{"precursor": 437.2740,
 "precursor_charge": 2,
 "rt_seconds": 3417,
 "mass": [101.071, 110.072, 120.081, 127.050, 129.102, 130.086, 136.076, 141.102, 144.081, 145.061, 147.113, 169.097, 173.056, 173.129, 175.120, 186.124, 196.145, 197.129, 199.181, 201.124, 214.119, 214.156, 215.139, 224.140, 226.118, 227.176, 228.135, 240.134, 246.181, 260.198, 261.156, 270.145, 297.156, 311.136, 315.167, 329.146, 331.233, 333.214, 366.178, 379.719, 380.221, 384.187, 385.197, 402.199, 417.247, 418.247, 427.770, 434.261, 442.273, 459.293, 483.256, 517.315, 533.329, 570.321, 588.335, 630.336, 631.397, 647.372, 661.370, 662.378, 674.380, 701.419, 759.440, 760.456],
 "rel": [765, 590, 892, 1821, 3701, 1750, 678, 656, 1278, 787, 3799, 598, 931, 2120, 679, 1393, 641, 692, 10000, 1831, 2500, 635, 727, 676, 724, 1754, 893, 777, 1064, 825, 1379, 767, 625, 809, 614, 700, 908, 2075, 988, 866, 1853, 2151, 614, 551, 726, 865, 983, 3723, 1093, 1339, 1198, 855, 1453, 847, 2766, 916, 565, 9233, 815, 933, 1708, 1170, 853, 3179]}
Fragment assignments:
147.113: y1 +K
246.181: y2 +V
333.214: y3 +S
434.261: y4 +T
533.329: y5 +V
647.372: y6 +N
760.456: y7 +I
227.176: b2 +II
129.102: y1-H2O
130.086: y1-NH3
199.181: a2
173.129: internal VT-CO
186.124: internal NV-CO
201.124: internal VT
214.119: internal NV
228.135: internal IN
297.156: internal NVT-H2O
315.167: internal NVT
402.199: internal NVTS
Likeliest peptide: IINVTSVK
Confidence: high, 99%
Mods: none
Formula: C39H72N10O12
Monoisotopic mass: 872.5331 Da
Matched intensity: 54%
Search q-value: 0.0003
From protein: D-beta-hydroxybutyrate dehydrogenase, mitochondrial (DPMN_032893, A0A9D4M3V8)
Residues: 191-198
Measured neutral mass: 872.533 Da
Order not fixed by the main ion series: none

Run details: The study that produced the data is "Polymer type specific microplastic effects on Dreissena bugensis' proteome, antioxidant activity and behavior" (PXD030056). In terms of species, the sample is from Dreissena rostriformis bugensis. Quagga mussels (Dreissena bugensis) were exposed for nine days to microplastic particles of polyamide, polyethylene terephthalate, polystyrene or polylactic acid, or to ground mussel shell as a natural particle control. Behaviour, antioxidant enzyme activity and the digestive gland proteome were compared between exposure groups. Recorded for this sample: material: digestive gland. Protein cleavage by trypsin. What were the spectra measured on? Q Exactive HF-X.